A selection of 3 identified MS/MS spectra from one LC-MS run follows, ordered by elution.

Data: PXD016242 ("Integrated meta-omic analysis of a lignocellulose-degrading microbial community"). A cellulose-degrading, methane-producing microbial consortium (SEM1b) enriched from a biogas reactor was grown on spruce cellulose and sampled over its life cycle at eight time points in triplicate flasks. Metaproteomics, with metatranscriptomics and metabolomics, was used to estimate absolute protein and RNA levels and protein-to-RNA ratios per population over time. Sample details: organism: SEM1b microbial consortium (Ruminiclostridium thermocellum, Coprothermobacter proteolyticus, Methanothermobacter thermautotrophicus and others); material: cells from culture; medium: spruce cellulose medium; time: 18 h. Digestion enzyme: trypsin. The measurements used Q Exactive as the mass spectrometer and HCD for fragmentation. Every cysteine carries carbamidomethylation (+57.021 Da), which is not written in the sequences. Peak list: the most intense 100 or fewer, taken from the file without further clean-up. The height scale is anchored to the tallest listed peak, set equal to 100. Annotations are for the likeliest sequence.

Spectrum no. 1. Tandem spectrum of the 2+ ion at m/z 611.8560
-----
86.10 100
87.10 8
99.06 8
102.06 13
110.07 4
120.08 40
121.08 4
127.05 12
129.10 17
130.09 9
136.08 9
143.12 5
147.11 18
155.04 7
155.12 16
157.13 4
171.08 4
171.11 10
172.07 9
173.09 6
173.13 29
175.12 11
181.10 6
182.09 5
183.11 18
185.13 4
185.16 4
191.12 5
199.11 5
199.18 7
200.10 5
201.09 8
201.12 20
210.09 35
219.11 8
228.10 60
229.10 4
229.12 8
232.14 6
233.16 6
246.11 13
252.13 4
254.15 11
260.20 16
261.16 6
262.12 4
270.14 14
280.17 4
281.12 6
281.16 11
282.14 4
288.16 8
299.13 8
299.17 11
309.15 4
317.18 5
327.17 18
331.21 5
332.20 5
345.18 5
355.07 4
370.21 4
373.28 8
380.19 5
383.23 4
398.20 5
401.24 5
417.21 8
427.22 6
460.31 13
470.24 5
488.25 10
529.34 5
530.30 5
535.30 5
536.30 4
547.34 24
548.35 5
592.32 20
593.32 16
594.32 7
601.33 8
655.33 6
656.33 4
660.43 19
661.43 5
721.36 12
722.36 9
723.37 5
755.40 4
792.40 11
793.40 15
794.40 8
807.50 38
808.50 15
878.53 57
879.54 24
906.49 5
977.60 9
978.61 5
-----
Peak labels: 147.11 (y1+), 260.20 (y2+), 373.28 (y3+), 460.31 (y4+), 547.34 (y5+), 660.43 (y6+), 807.50 (y7+), 878.53 (y8+), 977.60 (y9+), 246.11 (b3+), 345.18 (b4+), 129.10 (y1-H2O+), 130.09 (y1-NH3+), 127.05 (b2-H2O+), 228.10 (b3-H2O+), 327.17 (b4-H2O+), 398.20 (b5-H2O+), 317.18 (a4+), 143.12 (int VA-CO), 171.11 (int VA), 173.13 (int TV-CO), 183.11 (int TV-H2O), 191.12 (int AF-CO), 201.12 (int TV), 219.11 (int AF), 233.16 (int FI-CO), 261.16 (int FI), 270.14 (int STV-H2O), 288.16 (int STV), 332.20 (int AFI), 401.24 (int ISSI), 86.10 (L/I immonium), 120.08 (F immonium), 87.10 (L/I immonium 13C), 121.08 (F immonium 13C), 229.10 (b3-H2O+ 13C), 548.35 (y5+ 13C), 661.43 (y6+ 13C), 808.50 (y7+ 13C), 879.54 (y8+ 13C), 978.61 (y9+ 13C)
Proposed peptide: GSTVAFISSILK (prob. 0.99)
Monoisotopic mass: 1221.6969 Da
Precursor mass error: +0.5 ppm
Taxon: Acetivibrio thermocellus
Order not shown by the fragments: G1-T3
Probably co-isolated: GNPTVEVEVIAEGGFVGR, charge 3, m/z 610.65; its peaks: 172.07 (b2+), 175.12 (y1+), 232.14 (y2+), 331.21 (y3+), 535.30 (y5+), 592.32 (y6+), 721.36 (y7+), 792.40 (y8+)

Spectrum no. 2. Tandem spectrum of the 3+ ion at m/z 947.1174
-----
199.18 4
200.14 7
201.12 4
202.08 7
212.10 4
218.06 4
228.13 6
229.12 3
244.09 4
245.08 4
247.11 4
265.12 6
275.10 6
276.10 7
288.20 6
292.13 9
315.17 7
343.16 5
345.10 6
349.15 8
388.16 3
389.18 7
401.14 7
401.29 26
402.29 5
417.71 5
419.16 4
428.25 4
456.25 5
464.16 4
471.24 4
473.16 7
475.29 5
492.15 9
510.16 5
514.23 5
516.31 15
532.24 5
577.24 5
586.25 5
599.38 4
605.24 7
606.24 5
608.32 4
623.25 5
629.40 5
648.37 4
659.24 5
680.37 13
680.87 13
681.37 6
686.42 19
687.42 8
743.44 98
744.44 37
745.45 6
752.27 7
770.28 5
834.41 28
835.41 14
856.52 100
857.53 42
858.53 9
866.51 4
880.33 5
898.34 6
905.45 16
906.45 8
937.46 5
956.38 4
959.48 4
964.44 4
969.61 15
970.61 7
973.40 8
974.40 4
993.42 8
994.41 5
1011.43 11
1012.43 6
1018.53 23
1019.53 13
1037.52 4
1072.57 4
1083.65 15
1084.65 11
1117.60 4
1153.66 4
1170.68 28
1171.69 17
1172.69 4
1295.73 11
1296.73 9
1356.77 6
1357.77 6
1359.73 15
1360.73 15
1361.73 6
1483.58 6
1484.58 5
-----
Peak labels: 288.20 (y2+), 401.29 (y3+), 516.31 (y4+), 629.40 (y5+), 686.42 (y6+), 743.44 (y7+), 856.52 (y8+), 969.61 (y9+), 1083.65 (y10+), 1170.68 (y11+), 1356.77 (y12+), 510.16 (b4+), 623.25 (b5+), 770.28 (b6+), 898.34 (b7+), 1011.43 (b8+), 1483.58 (b13+), 1153.66 (y11-NH3+), 275.10 (b2-H2O+), 492.15 (b4-H2O+), 605.24 (b5-H2O+), 752.27 (b6-H2O+), 880.33 (b7-H2O+), 993.42 (b8-H2O+), 265.12 (a2+), 200.14 (int NI-CO), 201.12 (int ID-CO), 202.08 (int SN), 218.06 (int GC), 228.13 (int NI), 229.12 (int ID), 244.09 (int DQ), 276.10 (int M[+15.9949]Q), 315.17 (int SNI), 343.16 (int LGGD), 345.10 (int GGDD), 388.16 (int WSN), 389.18 (int IM[+15.9949]Q), 428.25 (int SNIL), 402.29 (y3+ 13C), 606.24 (b5-H2O+ 13C), 687.42 (y6+ 13C), 744.44 (y7+ 13C), 745.45 (y7+ 13C2), 857.53 (y8+ 13C), 858.53 (y8+ 13C2), 970.61 (y9+ 13C), 994.41 (b8-H2O+ 13C), 1012.43 (b8+ 13C), 1084.65 (y10+ 13C), 1171.69 (y11+ 13C), 1172.69 (y11+ 13C2), 1357.77 (y12+ 13C), 1484.58 (b13+ 13C)
Proposed peptide: EYGCIM[+15.9949]QLGGDDQWSNILGGIDLIR (prob. 0.99)
Monoisotopic mass: 2838.3317 Da
Precursor mass error: -0.5 ppm
Taxon: Acetivibrio thermocellus
Order not shown by the fragments: E1-C4, G9-Q13, I24-R25
Probably co-isolated: IAADEM[+15.9949]FGLSIDELNSVLAPENYVGR, charge 3, m/z 947.14; its peaks: 608.32 (y5+), 834.41 (y7+), 905.45 (y8+), 964.44 (b9+), 1018.53 (y9+), 1117.60 (y10+)

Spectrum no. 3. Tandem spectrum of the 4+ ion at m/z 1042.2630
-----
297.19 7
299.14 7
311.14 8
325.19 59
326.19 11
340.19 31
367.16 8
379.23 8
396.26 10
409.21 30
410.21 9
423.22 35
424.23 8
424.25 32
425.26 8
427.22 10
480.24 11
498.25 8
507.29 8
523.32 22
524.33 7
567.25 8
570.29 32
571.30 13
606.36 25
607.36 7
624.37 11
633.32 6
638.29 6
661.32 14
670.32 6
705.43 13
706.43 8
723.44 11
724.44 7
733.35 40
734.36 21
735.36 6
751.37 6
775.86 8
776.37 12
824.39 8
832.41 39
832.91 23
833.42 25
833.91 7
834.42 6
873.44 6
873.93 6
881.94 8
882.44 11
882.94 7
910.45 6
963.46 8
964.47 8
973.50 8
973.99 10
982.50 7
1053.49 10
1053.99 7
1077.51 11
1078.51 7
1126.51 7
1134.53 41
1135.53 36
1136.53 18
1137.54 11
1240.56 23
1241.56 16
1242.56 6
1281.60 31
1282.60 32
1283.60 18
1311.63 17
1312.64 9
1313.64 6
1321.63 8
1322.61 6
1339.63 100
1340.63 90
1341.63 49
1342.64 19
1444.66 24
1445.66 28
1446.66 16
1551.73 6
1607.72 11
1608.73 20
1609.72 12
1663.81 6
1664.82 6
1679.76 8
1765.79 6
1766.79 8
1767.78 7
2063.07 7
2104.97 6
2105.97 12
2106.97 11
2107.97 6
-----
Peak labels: 423.22 (y3+), 570.29 (y4+), 733.35 (y5+), 963.46 (y7+), 1077.51 (y8+), 1134.53 (y9+), 1281.60 (y10+), 1444.66 (y11+), 1607.72 (y12+), 1765.79 (y14+), 2104.97 (y17+), 910.45 (b9+), 1126.51 (b11+), 1240.56 (b13+), 1339.63 (b14+), 670.32 (b14++), 775.86 (b16++), 1663.81 (b17+), 881.94 (b18++), 1321.63 (b14-H2O+), 661.32 (b14-H2O++), 882.44 (a9+), 1311.63 (a14+), 311.14 (int YF), 325.19 (int PNL), 340.19 (int PEL), 410.21 (int VYF), 424.25 (int VPNL), 427.22 (int TVPE), 498.25 (int PELSA), 523.32 (int PNLVV), 624.37 (int PNLVVT), 326.19 (int PNL 13C), 424.23 (y3+ 13C), 425.26 (int VPNL 13C), 524.33 (int PNLVV 13C), 571.30 (y4+ 13C), 734.36 (y5+ 13C), 735.36 (y5+ 13C2), 776.37 (b16++ 13C), 964.47 (y7+ 13C), 1078.51 (y8+ 13C), 1135.53 (y9+ 13C), 1136.53 (y9+ 13C2), 1241.56 (b13+ 13C), 1242.56 (b13+ 13C2), 1282.60 (y10+ 13C), 1283.60 (y10+ 13C2), 1312.64 (a14+ 13C), 1313.64 (a14+ 13C2), 1340.63 (b14+ 13C), 1341.63 (b14+ 13C2), 1342.64 (b14+ 13C3), 1445.66 (y11+ 13C), 1446.66 (y11+ 13C2), 1608.73 (y12+ 13C), 1609.72 (y12+ 13C2), 1664.82 (b17+ 13C), 1766.79 (y14+ 13C), 1767.78 (y14+ 13C2), 2105.97 (y17+ 13C), 2106.97 (y17+ 13C2), 2107.97 (y17+ 13C3)
Proposed peptide: AMEGTVLAHTDGGVPNLVVTVPELSAYYFGNMVYFFEK (prob. 0.99)
Monoisotopic mass: 4165.0217 Da
Precursor mass error: +0.3 ppm
Taxon: Acetivibrio thermocellus
Order not shown by the fragments: A1-H9, T10-D11, P15-N16, V19-V21, P22-L24, S25-A26, M32-V33, F36-K38